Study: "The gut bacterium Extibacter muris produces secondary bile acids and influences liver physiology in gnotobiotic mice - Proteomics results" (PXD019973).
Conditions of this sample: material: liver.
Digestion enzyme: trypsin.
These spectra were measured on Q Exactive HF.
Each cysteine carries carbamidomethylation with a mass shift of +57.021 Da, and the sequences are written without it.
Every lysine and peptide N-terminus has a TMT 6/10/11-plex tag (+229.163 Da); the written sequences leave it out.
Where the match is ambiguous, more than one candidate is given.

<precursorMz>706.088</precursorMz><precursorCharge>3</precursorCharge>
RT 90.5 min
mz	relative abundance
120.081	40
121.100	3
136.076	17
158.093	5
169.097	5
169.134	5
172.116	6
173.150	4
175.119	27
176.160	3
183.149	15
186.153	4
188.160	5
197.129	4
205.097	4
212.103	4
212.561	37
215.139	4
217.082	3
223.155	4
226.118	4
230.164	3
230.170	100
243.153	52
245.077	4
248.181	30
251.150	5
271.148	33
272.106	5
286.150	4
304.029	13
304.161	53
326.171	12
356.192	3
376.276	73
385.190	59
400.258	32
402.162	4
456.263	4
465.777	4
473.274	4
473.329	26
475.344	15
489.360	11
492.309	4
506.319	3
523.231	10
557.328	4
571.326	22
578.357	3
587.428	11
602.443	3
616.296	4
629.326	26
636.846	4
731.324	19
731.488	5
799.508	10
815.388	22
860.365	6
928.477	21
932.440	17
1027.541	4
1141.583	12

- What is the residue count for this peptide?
  Its length is 12 residues.

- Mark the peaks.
  whole tag: 230.170
y1: 376.276
b3^2: 400.258
b4^2: 465.777
y2: 489.360
b6^2: 571.326
b1: 587.428
y3: 602.443
b7^2: 636.846
y4: 731.488
b3: 799.508

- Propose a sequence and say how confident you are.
  KPDMPNMLEILK [99%]

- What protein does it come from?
  Mitochondrial fission regulator 1 (Mtfr1, Q99MB2), residues 230 to 241.

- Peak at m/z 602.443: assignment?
  m/z 602.443 is labelled y3, which refers to the last 3 residues (ILK), charge 1+.

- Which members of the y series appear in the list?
  y1, y2, y3 and y4.

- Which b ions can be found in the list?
  b1, b3, b4, b6 and b7.